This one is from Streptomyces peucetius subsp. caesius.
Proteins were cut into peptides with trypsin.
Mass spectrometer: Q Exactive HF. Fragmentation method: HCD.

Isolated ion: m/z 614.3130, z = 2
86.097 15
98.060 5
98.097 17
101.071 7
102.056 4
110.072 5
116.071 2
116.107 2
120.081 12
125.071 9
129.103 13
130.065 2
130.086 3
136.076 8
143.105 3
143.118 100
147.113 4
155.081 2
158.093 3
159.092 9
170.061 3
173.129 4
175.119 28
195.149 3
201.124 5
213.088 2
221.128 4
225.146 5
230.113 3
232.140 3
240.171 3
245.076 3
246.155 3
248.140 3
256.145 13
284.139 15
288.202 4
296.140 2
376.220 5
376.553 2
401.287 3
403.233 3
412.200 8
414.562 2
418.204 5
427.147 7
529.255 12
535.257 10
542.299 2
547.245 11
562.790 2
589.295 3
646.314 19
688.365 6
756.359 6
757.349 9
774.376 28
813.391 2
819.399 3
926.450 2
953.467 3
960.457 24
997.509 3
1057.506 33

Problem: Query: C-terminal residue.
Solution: The residue is arginine (R).

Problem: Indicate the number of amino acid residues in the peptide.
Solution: 9 amino acid residues.

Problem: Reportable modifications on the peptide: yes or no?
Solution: Yes, it carries carbamidomethylation on the N-terminus.

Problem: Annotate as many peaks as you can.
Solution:
175.119 → y1 +R
418.204 → y3 +QD
547.245 → y4 +E
646.314 → y5 +V
774.376 → y6 +Q
960.457 → y7 +W
1057.506 → y8 +P
529.255 → y8++
158.093 → y1-NH3
756.359 → y6-H2O
757.349 → y6-NH3
143.118 → a1
240.171 → a2
256.145 → int(PW-CO)
284.139 → int(PW)
412.200 → int(PWQ)
86.097 → Imm-L/I
101.071 → Imm-Q
102.056 → Imm-E
159.092 → Imm-W

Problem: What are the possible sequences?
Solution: (cam)-IPWQVEQDR - fairly high, 90%

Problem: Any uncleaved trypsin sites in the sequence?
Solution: None present.

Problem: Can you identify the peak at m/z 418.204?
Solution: That's y3 at m/z 418.204, in other words the last 3 residues (QDR), charge 1+.